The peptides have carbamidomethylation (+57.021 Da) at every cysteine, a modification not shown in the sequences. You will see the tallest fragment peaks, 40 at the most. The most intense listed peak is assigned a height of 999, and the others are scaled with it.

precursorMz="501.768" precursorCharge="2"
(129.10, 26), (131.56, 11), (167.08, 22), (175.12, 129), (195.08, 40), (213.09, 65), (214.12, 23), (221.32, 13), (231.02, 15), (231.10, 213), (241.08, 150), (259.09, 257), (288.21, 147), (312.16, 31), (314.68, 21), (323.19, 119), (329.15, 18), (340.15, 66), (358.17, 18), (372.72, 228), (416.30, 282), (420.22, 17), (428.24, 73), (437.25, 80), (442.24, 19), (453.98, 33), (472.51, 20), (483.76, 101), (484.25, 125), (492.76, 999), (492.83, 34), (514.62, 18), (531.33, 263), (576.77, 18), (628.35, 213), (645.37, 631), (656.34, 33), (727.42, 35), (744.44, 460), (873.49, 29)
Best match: EEVNDKLR (prob. 0.99)
PTMs: none
Calculated mass: 1001.5142 Da
Bond coverage: 7 of 7
Protein match: Phosphatidylinositol 3-kinase regulatory subunit gamma (PIK3R3, Q92569)
Position in protein: 73-80
Residues the ladder does not order: none
Assignments: 175.12 is y1 | 214.12 is int. VN | 231.10 is a2 | 241.08 is b2-H2O | 259.09 is b2 | 288.21 is y2 | 314.68 is y5-NH3++ | 323.19 is y5++ | 329.15 is int. VND | 340.15 is b3-H2O | 358.17 is b6++ | 372.72 is y6++ | 416.30 is y3 | 428.24 is y7-H2O++ | 437.25 is y7++ | 492.76 is precursor-H2O++ | 531.33 is y4 | 628.35 is y5-NH3 | 645.37 is y5 | 727.42 is y6-NH3 | 744.44 is y6 | 873.49 is y7

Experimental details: The biological source of the sample is Homo sapiens. The proteins were cleaved with trypsin. MS2 fragmentation method: HCD.